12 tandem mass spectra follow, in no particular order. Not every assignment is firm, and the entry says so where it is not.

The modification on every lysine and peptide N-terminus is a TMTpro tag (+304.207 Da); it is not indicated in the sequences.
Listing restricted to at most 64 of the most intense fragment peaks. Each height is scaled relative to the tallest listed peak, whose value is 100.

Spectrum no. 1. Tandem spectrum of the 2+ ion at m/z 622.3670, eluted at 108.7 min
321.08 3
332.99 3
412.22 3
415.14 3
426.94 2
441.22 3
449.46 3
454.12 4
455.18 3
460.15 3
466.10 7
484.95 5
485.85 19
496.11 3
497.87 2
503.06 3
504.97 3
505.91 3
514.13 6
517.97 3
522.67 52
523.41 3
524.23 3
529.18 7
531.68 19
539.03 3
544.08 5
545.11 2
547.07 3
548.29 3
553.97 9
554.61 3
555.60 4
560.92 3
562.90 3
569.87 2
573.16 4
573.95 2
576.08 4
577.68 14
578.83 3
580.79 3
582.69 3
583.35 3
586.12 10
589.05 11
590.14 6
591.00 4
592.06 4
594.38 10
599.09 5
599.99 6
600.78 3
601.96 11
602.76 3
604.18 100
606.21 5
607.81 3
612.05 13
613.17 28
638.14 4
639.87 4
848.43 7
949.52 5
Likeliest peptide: not identified

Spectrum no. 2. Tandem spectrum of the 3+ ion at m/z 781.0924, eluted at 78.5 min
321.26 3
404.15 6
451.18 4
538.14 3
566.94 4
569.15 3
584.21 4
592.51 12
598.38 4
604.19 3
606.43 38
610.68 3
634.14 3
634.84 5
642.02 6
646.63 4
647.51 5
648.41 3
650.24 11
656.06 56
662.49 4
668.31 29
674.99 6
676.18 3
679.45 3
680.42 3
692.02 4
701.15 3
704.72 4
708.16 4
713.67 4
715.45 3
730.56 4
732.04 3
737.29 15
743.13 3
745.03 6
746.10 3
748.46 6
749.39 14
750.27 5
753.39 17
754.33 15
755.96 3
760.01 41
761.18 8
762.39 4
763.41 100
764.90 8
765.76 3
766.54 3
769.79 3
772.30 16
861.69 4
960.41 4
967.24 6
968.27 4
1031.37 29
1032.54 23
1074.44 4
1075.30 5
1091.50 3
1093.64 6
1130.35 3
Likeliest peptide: TVVSGLVNHVPLEQM(+15.99)QNR
Posterior probability: 0.85
Mass error: +0.4 ppm; Explained intensity: 25%; Bonds covered: 3 of 17
Matched peaks: b(10)(2+) = 656.06; b(9)(2+) = 606.43; y(8) = 1031.37; y(8) 13C = 1032.54; b(5) = 748.46

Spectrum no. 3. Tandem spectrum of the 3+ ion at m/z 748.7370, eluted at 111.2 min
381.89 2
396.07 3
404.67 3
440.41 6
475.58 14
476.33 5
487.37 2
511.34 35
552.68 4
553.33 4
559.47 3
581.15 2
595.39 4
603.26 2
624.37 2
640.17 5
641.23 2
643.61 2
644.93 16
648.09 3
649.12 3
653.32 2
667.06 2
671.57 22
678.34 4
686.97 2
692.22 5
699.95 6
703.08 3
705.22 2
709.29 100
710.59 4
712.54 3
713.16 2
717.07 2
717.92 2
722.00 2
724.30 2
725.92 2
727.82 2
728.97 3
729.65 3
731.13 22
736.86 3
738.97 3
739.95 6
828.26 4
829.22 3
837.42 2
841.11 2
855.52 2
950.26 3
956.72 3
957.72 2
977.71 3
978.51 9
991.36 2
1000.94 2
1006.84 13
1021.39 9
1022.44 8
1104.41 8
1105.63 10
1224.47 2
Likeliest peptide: none found

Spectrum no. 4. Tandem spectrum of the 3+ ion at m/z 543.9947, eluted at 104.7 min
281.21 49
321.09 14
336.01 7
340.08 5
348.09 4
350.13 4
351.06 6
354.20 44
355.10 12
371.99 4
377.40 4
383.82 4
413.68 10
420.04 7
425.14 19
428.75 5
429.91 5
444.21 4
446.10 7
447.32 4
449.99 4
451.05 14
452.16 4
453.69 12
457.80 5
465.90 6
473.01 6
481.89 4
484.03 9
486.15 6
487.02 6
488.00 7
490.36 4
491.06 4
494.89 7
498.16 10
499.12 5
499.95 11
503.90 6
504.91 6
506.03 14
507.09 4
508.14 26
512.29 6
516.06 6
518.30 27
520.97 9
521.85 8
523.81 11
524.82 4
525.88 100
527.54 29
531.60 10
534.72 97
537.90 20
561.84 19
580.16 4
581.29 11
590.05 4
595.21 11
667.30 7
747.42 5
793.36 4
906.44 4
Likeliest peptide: LIDFLESGK
Posterior probability: 0.80
Matched peaks: b(6)(2+) = 518.30; y(2) = 508.14; precursor-H2O(3+) = 537.90; b(7)(2+) = 561.84; y(1) = 451.05; b(5)(2+) = 453.69; y(3) = 595.21; b(8)-H2O(2+) = 581.29; b(4) = 793.36; b(5) = 906.44; y(1) 13C = 452.16

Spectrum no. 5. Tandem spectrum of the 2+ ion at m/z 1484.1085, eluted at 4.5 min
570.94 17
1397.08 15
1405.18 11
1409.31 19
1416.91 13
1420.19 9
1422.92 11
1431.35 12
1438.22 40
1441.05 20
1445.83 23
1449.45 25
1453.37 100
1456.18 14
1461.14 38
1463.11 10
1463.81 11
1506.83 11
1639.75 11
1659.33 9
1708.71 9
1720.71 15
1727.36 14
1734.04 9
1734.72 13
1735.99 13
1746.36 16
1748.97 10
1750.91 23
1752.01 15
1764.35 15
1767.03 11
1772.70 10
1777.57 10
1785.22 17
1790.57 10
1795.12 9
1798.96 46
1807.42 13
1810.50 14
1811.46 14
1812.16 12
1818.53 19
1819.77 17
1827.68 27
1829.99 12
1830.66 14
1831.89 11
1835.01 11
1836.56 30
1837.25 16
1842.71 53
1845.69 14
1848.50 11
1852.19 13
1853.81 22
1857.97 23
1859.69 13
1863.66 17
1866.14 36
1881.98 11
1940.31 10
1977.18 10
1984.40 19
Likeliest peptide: no confident match

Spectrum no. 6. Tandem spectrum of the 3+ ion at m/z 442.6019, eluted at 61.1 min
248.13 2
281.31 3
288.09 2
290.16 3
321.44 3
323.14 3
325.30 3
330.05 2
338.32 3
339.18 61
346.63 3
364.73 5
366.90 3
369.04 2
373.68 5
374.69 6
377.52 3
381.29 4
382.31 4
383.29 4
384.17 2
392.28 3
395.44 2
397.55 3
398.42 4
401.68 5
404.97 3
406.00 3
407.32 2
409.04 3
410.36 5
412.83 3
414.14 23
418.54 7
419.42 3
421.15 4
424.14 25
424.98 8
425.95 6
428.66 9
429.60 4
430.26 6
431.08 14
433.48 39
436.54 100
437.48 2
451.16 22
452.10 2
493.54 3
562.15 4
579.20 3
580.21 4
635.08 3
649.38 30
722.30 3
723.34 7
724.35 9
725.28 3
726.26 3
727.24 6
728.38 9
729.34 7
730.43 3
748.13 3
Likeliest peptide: none found

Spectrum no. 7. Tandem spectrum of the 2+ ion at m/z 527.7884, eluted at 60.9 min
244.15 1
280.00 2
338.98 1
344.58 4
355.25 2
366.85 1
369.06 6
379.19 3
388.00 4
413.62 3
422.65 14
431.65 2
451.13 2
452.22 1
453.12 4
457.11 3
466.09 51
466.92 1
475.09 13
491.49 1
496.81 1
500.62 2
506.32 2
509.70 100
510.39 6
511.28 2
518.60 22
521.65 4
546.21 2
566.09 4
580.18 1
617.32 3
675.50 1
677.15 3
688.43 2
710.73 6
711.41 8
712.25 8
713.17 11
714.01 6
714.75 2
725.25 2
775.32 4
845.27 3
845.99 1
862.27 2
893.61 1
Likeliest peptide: AAVAASSSS
Posterior probability: 0.55
Matched peaks: precursor-H2O(2+) = 518.60; b(6) = 775.32; b(4) = 617.32; b(5) = 688.43; b(7) = 862.27

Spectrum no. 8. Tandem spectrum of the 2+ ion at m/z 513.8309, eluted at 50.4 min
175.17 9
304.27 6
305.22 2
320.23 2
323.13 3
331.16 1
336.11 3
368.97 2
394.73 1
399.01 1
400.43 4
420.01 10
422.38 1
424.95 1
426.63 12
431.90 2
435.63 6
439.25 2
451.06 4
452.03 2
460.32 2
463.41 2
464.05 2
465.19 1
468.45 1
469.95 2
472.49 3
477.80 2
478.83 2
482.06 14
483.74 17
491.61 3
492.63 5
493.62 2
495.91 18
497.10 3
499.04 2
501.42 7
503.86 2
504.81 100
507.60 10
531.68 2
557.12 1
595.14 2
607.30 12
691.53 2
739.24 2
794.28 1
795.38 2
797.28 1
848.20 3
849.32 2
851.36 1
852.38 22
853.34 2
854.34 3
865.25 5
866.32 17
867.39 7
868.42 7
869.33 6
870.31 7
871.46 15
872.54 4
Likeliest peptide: unassigned

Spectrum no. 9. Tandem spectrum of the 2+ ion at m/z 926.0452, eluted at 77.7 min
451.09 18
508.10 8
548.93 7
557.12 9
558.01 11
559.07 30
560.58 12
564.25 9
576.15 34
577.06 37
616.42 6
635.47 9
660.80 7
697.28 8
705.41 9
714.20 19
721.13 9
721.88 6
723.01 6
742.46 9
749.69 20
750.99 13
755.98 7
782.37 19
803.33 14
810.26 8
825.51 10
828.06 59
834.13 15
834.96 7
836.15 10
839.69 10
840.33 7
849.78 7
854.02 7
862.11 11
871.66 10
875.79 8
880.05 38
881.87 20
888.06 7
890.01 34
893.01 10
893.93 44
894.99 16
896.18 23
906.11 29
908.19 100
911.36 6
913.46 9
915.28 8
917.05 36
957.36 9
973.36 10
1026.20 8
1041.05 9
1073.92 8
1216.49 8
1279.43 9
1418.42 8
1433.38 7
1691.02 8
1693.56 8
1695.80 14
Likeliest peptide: QQLEAVNEAIK
Posterior probability: 0.55
Matched peaks: precursor-H2O(2+) = 917.05; y(1) = 451.09; b(4) = 803.33; b(6) = 973.36; y(2) = 564.25; y(3) = 635.47; b(8) = 1216.49

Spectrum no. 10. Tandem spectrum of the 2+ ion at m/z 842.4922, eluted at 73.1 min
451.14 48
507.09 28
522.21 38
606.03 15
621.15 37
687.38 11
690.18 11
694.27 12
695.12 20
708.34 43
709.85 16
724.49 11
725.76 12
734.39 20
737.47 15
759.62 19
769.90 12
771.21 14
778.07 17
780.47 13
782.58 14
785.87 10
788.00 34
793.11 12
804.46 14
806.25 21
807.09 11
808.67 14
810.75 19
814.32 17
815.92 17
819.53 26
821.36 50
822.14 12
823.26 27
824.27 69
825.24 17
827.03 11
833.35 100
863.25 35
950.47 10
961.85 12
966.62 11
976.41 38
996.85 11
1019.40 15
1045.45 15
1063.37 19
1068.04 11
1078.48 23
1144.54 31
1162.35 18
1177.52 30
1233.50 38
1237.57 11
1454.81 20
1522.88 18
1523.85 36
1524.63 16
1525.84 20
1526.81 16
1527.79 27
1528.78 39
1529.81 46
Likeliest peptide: TDLDNSIGIK
Posterior probability: 0.30
Matched peaks: precursor-H2O(2+) = 833.35; y(5) = 821.36; y(1) = 451.14; b(9) = 1233.50; y(3) = 621.15; b(5) = 863.25; y(4) = 734.39; b(7) = 1063.37; b(7)-H2O = 1045.45

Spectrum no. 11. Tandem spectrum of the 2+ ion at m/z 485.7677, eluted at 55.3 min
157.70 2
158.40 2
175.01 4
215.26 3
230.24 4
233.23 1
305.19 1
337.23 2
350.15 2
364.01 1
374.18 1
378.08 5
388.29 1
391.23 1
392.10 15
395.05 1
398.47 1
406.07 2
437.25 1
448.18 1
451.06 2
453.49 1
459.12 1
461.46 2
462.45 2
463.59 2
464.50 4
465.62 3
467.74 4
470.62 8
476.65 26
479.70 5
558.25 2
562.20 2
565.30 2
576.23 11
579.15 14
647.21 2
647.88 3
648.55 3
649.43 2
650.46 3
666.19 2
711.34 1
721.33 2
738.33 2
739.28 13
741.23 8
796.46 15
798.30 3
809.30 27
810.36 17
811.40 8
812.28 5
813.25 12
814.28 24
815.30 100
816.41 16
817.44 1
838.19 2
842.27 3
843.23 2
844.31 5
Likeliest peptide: unidentified

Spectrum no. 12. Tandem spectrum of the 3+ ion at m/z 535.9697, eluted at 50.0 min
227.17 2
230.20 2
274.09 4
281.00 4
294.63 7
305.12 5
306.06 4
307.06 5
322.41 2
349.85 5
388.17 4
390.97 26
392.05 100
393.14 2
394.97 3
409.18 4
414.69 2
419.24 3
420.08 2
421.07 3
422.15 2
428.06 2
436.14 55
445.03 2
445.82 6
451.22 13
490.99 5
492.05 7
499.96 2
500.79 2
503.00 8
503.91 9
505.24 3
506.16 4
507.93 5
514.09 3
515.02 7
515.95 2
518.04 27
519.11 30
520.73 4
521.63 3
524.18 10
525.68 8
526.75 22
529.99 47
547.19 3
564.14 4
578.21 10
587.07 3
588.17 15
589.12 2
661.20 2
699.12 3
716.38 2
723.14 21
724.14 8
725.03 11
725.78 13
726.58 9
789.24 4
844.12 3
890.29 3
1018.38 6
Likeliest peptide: no peptide assigned

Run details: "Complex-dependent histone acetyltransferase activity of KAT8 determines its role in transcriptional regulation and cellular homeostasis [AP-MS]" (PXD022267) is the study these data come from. Material from Homo sapiens was analysed. Conditions of this sample: strain: THP-1; material: cells, anti-FLAG immunoprecipitate; treatment: anti-FLAG pull-down; mixed bait: parental, FLAG-KANSL2, FLAG-KANSL3, FLAG-KAT8. The enzyme used for digestion was trypsin. Precursors were fragmented using CID; instrument: Orbitrap Fusion Lumos. Fragment m/z values are accurate only to about 0.5.